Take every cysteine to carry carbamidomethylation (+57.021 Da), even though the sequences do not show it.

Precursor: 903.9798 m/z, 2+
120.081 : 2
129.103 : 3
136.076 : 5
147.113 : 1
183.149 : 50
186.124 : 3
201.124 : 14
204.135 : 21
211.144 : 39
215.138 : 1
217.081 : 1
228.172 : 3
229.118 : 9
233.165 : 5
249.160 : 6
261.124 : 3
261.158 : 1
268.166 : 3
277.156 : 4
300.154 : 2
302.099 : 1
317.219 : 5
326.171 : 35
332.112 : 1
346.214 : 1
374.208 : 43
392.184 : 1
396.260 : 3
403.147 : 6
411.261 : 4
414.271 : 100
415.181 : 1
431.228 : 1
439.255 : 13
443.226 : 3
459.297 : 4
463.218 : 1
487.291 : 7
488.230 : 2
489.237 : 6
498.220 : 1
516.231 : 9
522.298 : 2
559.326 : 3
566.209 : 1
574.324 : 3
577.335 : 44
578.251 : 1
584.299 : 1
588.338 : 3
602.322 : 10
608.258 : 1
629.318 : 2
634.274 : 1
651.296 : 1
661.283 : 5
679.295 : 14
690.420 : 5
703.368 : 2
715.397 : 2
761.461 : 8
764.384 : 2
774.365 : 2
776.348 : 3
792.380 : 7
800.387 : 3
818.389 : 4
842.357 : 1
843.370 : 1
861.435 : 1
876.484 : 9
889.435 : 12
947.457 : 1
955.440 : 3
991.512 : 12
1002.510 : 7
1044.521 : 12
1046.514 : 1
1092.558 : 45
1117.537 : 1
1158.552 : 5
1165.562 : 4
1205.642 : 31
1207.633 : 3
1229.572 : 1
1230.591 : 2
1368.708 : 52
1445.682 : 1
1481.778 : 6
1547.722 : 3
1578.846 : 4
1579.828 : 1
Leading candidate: DLPIYITDDAIYPIGK [confident, 99%]
Modifications: none
Stretches of unproven order: D1-L2
Peak annotations: 414.271 (y_4) | 1368.708 (y_12) | 183.149 (internal LP-CO) | 1092.558 (y_10) | 577.335 (y_5) | 374.208 (internal PIY) | 211.144 (internal LP) | 326.171 (b_3) | 1205.642 (y_11) | 204.135 (y_2) | 201.124 (a_2) | 439.255 (b_4) | 991.512 (y_9) | 602.322 (b_5) | 229.118 (b_2) | 876.484 (y_8) | 761.461 (y_7) | 487.291 (internal LPIY) | 249.160 (internal IY-CO) | 403.147 (internal TDDA) | 1481.778 (y_13) | 690.420 (y_6) | 317.219 (y_3) | 136.076 (imm Y) | 277.156 (internal IY) | 411.261 (a_4) | 1578.846 (y_14) | 588.338 (internal PIYIT) | 574.324 (a_5) | 268.166 (internal PIG) | 129.103 (y_1-H2O) | 396.260 (y_4-H2O) | 261.124 (internal YP) | 186.124 (y_2-H2O) | 300.154 (internal DAI) | 703.368 (internal PIYITD) | 715.397 (b_6) | 415.181 (internal DDAI) | 147.113 (y_1) | 302.099 (internal DDA) | 332.112 (internal TDD) | 1046.514 (b_9) | 463.218 (internal DAIY) | 431.228 (internal YPIG) | 217.081 (internal TD) | 215.138 (internal IT) | 1117.537 (b_10)

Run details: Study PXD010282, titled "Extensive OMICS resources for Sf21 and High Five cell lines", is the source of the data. Organisms in this study: Spodoptera frugiperda and Trichoplusia ni. Experimental condition: strain: High Five; material: cells; extract: tryptic peptides, high pH reversed-phase prefractionated; method: MaxQuant Andromeda peak list, HCD FTMS. The proteins underwent trypsin digestion. Peaks come from MaxQuant's processed lists, in which most multiply charged fragments are given as 1+.